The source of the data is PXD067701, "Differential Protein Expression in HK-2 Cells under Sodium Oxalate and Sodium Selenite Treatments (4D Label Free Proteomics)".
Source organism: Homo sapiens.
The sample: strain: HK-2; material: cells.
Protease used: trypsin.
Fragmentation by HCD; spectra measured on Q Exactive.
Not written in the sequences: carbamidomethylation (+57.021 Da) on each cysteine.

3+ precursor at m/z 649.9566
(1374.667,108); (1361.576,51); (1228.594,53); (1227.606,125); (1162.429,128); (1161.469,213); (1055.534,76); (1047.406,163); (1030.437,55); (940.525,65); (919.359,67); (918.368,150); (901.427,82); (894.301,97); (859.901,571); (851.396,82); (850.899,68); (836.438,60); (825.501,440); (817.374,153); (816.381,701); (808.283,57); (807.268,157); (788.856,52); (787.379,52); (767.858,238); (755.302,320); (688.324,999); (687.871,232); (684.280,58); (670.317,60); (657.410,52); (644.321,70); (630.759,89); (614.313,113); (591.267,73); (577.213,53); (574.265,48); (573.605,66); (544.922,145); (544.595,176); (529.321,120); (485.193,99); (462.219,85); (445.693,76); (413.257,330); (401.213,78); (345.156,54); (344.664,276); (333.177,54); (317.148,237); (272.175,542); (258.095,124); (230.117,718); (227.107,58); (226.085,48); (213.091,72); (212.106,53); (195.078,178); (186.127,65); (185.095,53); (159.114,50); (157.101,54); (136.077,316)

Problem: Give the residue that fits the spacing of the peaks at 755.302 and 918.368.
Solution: A difference of 163.066 is observed; it matches tyrosine (Y), residue mass 163.063.

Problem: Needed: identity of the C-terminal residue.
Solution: Residue: lysine (K).

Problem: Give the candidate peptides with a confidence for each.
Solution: SSEHENAYENVPEEEGK
Certainty: 0.99
Other contenders: none close

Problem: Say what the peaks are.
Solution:
688.324	y6
755.302	b7
136.077	imm. Y
344.664	y6++
1047.406	b9
918.368	b8
485.193	internal PEEE
630.759	b11++
462.219	y4
901.427	y8
591.267	y5
186.127	y2-H2O
670.317	y6-H2O
333.177	y3
787.379	y7
1361.576	y12-NH3
Likely co-fragmented peptide: TQSPCFGDDDPAKKEPR, 3+, precursor 649.98. Ions: b2 230.117, y2 272.175, b3 317.148, y3 401.213, y5 657.410, y7 825.501, y8 940.525, y11 1227.606, y12 1374.667